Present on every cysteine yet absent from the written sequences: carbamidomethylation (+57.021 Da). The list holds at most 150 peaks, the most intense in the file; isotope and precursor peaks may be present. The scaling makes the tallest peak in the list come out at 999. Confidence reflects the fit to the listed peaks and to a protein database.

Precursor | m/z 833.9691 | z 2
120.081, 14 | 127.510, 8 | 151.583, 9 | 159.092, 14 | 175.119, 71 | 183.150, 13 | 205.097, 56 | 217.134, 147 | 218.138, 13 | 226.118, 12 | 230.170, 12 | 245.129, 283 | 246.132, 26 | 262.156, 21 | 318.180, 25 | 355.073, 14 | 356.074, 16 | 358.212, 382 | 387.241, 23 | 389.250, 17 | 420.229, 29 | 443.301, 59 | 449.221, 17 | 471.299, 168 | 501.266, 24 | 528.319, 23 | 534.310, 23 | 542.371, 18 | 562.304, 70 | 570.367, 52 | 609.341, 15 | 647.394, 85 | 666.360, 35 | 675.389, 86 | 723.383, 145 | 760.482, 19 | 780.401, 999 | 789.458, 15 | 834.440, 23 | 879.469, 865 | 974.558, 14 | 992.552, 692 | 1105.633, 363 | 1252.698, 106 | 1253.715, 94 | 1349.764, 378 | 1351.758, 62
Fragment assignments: y8 780.401, y9 879.469, y10 992.552, LPF internal 358.212, y13 1349.764, y11 1105.633, PF internal 245.129, LPFL internal 471.299, PF-CO internal 217.134, y7 723.383, y12 1252.698, b6 675.389, a6 647.394, y1 175.119, b5 562.304, b2 205.097, PFLLV internal 570.367, y6 666.360, PF internal isotope 246.132, b3 318.180, y4-H2O 534.310, y3 389.250, y5 609.341, y10-H2O 974.558, imm. F 120.081, PF-CO internal isotope 218.138
Candidate: FGLPFLLVGGGGYTIR
How sure: almost certain
Alternative assignments: none
Molecular formula: C81H123N19O19
Error: -0.4 ppm
Explained intensity: 91%
Backbone bonds with an ion: 12 of 15
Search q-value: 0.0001

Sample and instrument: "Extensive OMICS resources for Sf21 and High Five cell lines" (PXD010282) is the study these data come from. The study's record names Spodoptera frugiperda and Trichoplusia ni. Sample details: strain: High Five; material: cells; extract: tryptic peptides, high pH reversed-phase prefractionated; method: MaxQuant Andromeda peak list, HCD FTMS. The proteins were cleaved with trypsin. Charge deconvolution was applied to those fragments whose charge was readable.